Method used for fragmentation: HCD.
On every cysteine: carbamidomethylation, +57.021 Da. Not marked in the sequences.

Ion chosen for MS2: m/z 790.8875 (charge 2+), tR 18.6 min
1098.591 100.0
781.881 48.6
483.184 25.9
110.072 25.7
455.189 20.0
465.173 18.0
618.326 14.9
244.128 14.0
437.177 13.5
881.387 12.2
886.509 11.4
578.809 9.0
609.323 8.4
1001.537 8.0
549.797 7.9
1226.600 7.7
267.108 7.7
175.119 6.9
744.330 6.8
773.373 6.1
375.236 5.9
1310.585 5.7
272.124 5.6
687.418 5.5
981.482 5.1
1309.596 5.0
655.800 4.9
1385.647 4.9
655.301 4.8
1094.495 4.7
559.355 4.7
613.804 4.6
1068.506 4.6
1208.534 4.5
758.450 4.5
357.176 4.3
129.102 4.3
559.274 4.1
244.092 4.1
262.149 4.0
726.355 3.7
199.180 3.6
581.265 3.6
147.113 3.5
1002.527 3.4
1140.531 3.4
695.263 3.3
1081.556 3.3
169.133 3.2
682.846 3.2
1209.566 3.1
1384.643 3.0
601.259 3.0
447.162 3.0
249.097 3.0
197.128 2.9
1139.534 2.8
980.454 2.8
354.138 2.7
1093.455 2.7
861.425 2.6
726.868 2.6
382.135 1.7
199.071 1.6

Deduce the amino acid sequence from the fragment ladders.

Precursor (2+) at m/z 790.8875: neutral mass 1579.760 Da.

In the y series, reading runs from the C-terminus and begins at water plus a proton (19.018):
y1 175.119: +156.101 = R
y2 262.149: +87.030 = S
y3 375.236: +113.087 = L/I
y5 559.355: +184.119 = possibly A + L/I
y6 687.418: +128.063 = Q
y7 758.450: +71.032 = A
y8 886.509: +128.059 = Q
y9 1001.537: +115.028 = D
y10 1098.591: +97.054 = P
From the last y ion to the whole peptide (MH+): 482.18 = a gap, not read here

b series | from N-terminus | start H+ (1.007):
b? 483.184: +482.177 = a gap, not read here
b? 695.263: +212.079 = possibly D + P
b? 1093.455: +398.192 = a gap, not read here

From b 1093.455, y 559.355 and the neutral mass: 71.03 = A
From b 1093.455, y 375.236 and the neutral mass: 113.08 = L/I

From these steps alone: (482.177 Da)PDQAQALLSR. Any L could be I.

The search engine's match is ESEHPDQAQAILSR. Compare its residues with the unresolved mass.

482.177: ESEH, 482.176 by calculation
The peptide's calculated mass is 1579.759 Da.

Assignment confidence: secure, 99%
Matched peaks: 110.072 is imm H, 175.119 is y(1), 199.071 is b(2)-H2O, 244.092 is DQ internal, 249.097 is EH-H2O internal, 262.149 is y(2), 267.108 is EH internal, 354.138 is SEH internal, 375.236 is y(3), 455.189 is a(4), 465.173 is b(4)-H2O, 483.184 is b(4), 549.797 is y(10)²⁺, 559.355 is y(5), 609.323 is y(11)-H2O²⁺, 618.326 is y(11)²⁺, 682.846 is y(12)²⁺, 687.418 is y(6), 695.263 is b(6), 758.450 is y(7), 781.881 is prec-H2O²⁺, 886.509 is y(8), 1001.537 is y(9), 1081.556 is y(10)-NH3, 1093.455 is b(10), 1098.591 is y(10)